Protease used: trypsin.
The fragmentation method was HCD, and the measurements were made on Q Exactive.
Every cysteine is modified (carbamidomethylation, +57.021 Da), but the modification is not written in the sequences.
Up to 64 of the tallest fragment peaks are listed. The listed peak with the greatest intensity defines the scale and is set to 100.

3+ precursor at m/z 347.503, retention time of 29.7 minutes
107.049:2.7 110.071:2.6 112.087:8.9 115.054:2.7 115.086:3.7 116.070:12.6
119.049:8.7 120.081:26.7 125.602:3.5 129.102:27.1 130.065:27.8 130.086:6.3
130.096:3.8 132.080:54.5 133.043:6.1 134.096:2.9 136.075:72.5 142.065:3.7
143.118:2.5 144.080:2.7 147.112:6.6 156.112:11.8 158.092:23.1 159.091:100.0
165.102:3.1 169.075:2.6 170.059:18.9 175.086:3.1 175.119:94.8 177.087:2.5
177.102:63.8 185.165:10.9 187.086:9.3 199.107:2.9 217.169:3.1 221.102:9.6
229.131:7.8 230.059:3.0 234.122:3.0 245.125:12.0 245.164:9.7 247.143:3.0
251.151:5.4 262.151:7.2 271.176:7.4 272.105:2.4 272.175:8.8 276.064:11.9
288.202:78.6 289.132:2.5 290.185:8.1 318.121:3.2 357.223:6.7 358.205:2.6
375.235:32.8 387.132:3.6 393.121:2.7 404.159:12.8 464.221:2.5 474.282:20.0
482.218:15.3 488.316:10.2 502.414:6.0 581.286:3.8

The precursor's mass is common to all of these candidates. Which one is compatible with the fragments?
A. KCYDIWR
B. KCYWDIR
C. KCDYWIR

KCDYWIR, candidate C.

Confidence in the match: near certain, 98%
Fragment annotation:
159.091: imm W
175.119: y1
288.202: y2
136.075: imm Y
158.092: y1-NH3
474.282: y3
404.159: b3
276.064: int. CD
112.087: imm R-NH3
229.131: y3-NH3 2+
271.176: y2-NH3
133.043: imm C(cam)
387.132: b3-NH3
289.132: b2
272.105: b2-NH3